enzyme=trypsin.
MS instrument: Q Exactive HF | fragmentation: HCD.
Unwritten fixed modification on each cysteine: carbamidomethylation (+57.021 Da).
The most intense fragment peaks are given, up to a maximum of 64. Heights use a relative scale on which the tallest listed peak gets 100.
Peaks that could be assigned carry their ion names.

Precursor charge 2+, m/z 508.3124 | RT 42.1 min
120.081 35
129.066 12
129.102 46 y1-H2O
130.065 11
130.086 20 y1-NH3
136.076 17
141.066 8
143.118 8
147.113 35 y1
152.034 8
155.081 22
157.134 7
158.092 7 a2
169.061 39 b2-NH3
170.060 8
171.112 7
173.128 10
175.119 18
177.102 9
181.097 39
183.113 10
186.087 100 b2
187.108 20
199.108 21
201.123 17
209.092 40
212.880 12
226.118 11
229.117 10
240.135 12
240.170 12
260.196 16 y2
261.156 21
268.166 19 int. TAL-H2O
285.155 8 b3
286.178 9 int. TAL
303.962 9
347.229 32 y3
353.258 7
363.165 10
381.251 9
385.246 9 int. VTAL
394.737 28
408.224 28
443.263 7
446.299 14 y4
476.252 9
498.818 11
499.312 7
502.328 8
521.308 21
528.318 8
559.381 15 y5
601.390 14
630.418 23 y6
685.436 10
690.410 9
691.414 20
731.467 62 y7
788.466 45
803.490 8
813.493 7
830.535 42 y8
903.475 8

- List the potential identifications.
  {"GQVTALVSLK": "99%"}

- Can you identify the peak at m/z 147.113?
  Ion y1 is the peak at m/z 147.113: the last residue (K), charge 1+.

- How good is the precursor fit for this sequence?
  Against the calculated m/z of 508.3109, the error is +2.9 ppm.

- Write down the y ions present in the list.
  y1, y2, y3, y4, y5, y6, y7 and y8.

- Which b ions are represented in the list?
  b2 and b3.